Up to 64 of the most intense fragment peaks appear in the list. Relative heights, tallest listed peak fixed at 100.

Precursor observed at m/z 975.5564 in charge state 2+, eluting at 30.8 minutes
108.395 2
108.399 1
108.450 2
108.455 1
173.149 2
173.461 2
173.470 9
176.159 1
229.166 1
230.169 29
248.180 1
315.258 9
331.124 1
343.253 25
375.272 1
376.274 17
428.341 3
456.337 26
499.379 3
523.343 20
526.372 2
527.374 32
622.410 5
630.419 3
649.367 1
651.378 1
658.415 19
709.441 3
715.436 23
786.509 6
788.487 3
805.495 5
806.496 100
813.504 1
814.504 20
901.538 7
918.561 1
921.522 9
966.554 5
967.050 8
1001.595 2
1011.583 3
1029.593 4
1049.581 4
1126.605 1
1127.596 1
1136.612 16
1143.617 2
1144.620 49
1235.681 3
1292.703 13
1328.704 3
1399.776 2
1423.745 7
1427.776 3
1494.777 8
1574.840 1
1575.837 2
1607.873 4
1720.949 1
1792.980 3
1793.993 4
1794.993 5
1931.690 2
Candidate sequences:
1) (+229.16)-LLAMGVSQDPSVFK(+229.16): firm
Modified residues: a TMT 6/10/11-plex tag on the N-terminus and a TMT 6/10/11-plex tag on K14
Molecular formula: C83[13C]8H150N18[15N]2O24S
Monoisotopic mass: 1949.1062 Da
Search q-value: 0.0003
Neutral mass: 1949.098 Da
What each peak is:
- 230.17: whole tag
- 315.26: a1
- 331.12: internal SQD
- 343.25: b1
- 376.27: y1
- 428.34: a2
- 456.34: b2
- 499.38: a3
- 523.34: y2
- 527.37: b3
- 622.41: y3
- 630.42: a4
- 658.42: b4
- 709.44: y4
- 715.44: b5
- 786.51: a6
- 788.49: y5-H2O
- 806.50: y5
- 814.50: b6
- 901.54: b7
- 921.52: y6
- 966.55: precursor-H2O++
- 967.05: precursor-NH3++
- 1001.60: a8
- 1011.58: b8-H2O
- 1029.59: b8
- 1049.58: y7
- 1126.61: b9-H2O
- 1127.60: b9-NH3
- 1136.61: y8
- 1144.62: b9
- 1235.68: y9
- 1292.70: y10
- 1328.70: b11
- 1399.78: a12
- 1423.75: y11
- 1427.78: b12
- 1494.78: y12
- 1574.84: b13
- 1575.84: b13 isotope
- 1607.87: y13

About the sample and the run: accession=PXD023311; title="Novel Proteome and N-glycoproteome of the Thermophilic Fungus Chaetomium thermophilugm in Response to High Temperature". In terms of species, the sample is from Thermochaetoides thermophila. Recorded for this sample: strain: CGMCC 3.17990; material: mycelium; medium: CCM medium; time: 3 days growth; temperature: 30, 50 and 55 °C mixed in one TMT set; fraction: 1. Digestion was done with trypsin. Instrument = Q Exactive Plus; fragmentation = HCD.